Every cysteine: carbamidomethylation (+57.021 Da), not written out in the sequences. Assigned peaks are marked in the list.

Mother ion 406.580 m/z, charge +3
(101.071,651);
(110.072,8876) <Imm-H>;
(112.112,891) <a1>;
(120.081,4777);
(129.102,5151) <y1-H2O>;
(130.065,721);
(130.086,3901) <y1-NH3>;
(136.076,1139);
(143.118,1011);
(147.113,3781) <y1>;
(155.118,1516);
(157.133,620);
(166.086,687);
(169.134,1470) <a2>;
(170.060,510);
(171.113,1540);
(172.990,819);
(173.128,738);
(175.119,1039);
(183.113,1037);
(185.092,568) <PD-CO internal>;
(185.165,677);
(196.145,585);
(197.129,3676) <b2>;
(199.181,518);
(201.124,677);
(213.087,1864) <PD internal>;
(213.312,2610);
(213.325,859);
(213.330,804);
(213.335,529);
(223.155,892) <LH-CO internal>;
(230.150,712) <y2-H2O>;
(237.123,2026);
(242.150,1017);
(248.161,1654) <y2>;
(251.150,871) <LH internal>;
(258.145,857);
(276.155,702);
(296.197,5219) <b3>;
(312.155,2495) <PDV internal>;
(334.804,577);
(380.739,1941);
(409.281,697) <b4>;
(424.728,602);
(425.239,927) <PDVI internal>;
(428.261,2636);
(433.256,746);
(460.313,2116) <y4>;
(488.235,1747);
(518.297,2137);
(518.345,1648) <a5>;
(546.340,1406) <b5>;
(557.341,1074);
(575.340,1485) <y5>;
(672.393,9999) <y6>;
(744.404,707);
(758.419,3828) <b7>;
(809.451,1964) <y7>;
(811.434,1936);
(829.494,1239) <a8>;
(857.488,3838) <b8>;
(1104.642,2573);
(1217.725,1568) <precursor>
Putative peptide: [Delta:H(2)C(2)]-LGVLHPDVITK (confidence 90%)
Mods: an acetaldehyde adduct on the N-terminus
Theoretical neutral mass: 1216.7180 Da
Intensity explained: 62%
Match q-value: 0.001
Species: Homo sapiens
Neutral mass: 1216.718 Da

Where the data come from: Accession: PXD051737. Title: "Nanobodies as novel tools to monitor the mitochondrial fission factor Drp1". Source organism: Homo sapiens. Sample conditions: strain: HEK293; material: cell lysate pull-down (bound fraction); extract: nanotrap immunoprecipitation. The digesting enzyme was trypsin. Instrument: Q Exactive HF. Fragments with a clear isotope pattern were recalculated as singly charged ions.